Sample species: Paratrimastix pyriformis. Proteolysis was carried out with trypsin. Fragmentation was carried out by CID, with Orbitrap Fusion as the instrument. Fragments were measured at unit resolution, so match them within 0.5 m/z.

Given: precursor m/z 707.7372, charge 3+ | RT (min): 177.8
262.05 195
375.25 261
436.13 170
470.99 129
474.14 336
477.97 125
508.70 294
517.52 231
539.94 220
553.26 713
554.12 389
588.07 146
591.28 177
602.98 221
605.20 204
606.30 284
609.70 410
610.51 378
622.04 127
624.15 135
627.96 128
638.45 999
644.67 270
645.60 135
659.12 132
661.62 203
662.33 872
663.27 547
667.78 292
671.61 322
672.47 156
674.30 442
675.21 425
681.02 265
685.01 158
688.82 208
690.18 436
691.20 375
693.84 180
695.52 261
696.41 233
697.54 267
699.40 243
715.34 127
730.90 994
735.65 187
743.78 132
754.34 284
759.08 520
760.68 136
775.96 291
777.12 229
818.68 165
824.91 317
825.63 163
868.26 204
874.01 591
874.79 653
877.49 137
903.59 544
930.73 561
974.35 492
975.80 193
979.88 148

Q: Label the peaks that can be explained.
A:
ion	m/z
y2	262.05
y3	375.25
y4	474.14
y5	605.20
y6	662.33
y9	903.59
y10(2+)	508.70
b9(2+)	553.26
b10(2+)	609.70
b11(2+)	638.45
b12(2+)	674.30
b13(2+)	730.90
b14(2+)	759.08
b15(2+)	824.91
b16(2+)	874.01
b17(2+)	930.73
b18(2+)	974.35

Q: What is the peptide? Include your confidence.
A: (tmt)-EGTFLVTGALGALGMVISR, probability 99%

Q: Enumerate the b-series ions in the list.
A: b9, b10, b11, b12, b13, b14, b15, b16, b17 and b18.

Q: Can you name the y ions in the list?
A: y2, y3, y4, y5, y6, y9 and y10.